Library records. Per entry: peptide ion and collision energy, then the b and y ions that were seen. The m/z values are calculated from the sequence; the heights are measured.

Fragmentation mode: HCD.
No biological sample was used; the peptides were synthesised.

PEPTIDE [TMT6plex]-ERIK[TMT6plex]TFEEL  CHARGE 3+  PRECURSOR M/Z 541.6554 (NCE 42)
132.102 92 y1+
258.161 40 b2++
261.145 7 y2+
359.213 28 b1+
390.187 3 y3+
493.332 6 b4++
498.284 100 y6++
515.314 14 b2+
543.855 11 b5++
617.390 14 b6++
628.398 15 b3+
632.877 17 y8++
681.911 25 b7++
746.432 8 b8++
995.561 7 y6+
1108.645 4 y7+

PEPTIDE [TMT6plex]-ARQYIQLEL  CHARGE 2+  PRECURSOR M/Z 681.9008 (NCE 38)
132.102 4 y1+
261.145 3 y2+
301.207 1 b1+
374.229 2 y3+
374.719 11 b4++
431.261 16 b5++
457.308 4 b2+
495.290 100 b6++
551.832 30 b7++
585.367 2 b3+
616.353 47 b8++
748.430 6 b4+
861.514 11 b5+
989.573 17 b6+
1102.657 3 b7+
1231.700 2 b8+

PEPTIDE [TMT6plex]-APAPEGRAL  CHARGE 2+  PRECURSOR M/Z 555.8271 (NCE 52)
132.102 20 y1+
203.139 22 y2+
301.207 100 b1+
321.682 2 y6++
359.240 6 y3+
398.260 27 b2+
416.262 38 y4+
469.297 80 b3+
545.304 4 y5+
642.357 9 y6+
695.393 5 b5+
713.394 4 y7+
752.414 2 b6+
810.447 8 y8+

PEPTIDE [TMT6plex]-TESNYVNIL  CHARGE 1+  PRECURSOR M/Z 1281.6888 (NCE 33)
331.218 17 b1+
460.260 30 b2+
547.292 16 b3+
661.335 67 b4+
824.399 100 b5+
923.467 66 b6+
1037.510 85 b7+
1150.594 30 b8+

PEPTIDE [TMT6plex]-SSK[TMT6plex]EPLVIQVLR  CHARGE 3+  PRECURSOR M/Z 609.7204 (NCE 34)
175.119 57 y1+
288.203 4 y2+
317.202 7 b1+
381.250 9 b3++
387.271 5 y3+
404.234 2 b2+
445.771 93 b4++
469.313 2 y8++
494.297 10 b5++
515.330 7 y4+
550.839 55 b6++
600.374 100 b7++
628.414 14 y5+
656.916 46 b8++
712.464 5 y10++
720.945 58 b9++
727.482 11 y6+
755.980 8 y11++
770.479 24 b10++
827.021 11 b11++
840.567 2 y7+
890.535 3 b4+
937.619 23 y8+
1066.662 3 y9+

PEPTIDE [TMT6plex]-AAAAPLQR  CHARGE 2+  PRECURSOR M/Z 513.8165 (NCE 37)
175.119 24 y1+
301.207 6 b1+
303.178 2 y2+
372.244 5 b2+
443.282 14 b3+
513.314 15 y4+
514.319 100 b4+
584.352 3 y5+
611.371 4 b5+
655.389 5 y6+
724.456 12 b6+
726.426 13 y7+

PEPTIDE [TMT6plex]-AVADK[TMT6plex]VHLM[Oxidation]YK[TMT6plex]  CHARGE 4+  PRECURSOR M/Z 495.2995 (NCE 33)
301.207 1 b1+
343.691 5 y3++
376.276 17 y1+
393.913 39 b7+++
400.233 7 y4++
400.276 1 b2+
431.608 14 b8+++
464.953 9 y7+++
468.762 6 y5++
471.313 2 b3+
472.302 29 b5++
480.620 13 b9+++
521.837 100 b6++
539.339 38 y2+
559.997 2 y10+++
586.340 22 b4+
590.366 57 b7++
646.908 3 b8++
686.374 13 y3+
799.459 4 y4+